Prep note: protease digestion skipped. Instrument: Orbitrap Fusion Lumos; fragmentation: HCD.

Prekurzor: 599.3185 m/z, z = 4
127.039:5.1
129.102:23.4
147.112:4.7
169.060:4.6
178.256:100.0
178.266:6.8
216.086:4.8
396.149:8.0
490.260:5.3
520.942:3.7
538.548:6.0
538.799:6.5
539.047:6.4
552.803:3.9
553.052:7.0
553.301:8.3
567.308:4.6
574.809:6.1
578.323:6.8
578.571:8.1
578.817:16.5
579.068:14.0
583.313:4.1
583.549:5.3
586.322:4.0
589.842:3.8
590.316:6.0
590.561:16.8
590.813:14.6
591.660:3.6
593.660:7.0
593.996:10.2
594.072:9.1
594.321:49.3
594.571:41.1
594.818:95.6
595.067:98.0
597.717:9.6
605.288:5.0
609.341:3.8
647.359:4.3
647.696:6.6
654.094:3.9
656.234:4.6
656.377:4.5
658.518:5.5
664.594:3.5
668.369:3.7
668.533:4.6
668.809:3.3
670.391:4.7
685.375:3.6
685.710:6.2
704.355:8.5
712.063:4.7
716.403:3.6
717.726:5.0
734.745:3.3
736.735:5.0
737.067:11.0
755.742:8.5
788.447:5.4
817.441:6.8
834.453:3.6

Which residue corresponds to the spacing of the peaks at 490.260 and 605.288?
gap=115.028; residue=aspartate (D); residue mass=115.027

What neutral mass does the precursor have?
2393.245 Da, obtained as 4 × (m/z − 1.00728).

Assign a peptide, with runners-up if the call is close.
EGGPNNHLLKNM(ox)KKIVDQNTK (very strong)

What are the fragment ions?
129.102 y1-H2O, 147.112 y1, 169.060 b2-H2O, 490.260 y4, 538.548 y18++++, 538.799 y18++++ M+1, 539.047 y18++++ M+2, 552.803 y19++++, 553.052 y19++++ M+1, 553.301 y19++++ M+2, 594.818 precursor-H2O++++, 595.067 precursor-NH3++++, 605.288 y5, 609.341 y15+++, 647.359 y16+++, 647.696 y16+++ M+1, 685.375 y17+++, 685.710 y17+++ M+1, 704.355 y6, 717.726 y18+++, 736.735 y19+++, 737.067 y19+++ M+1, 755.742 y20+++, 788.447 y13++, 817.441 y7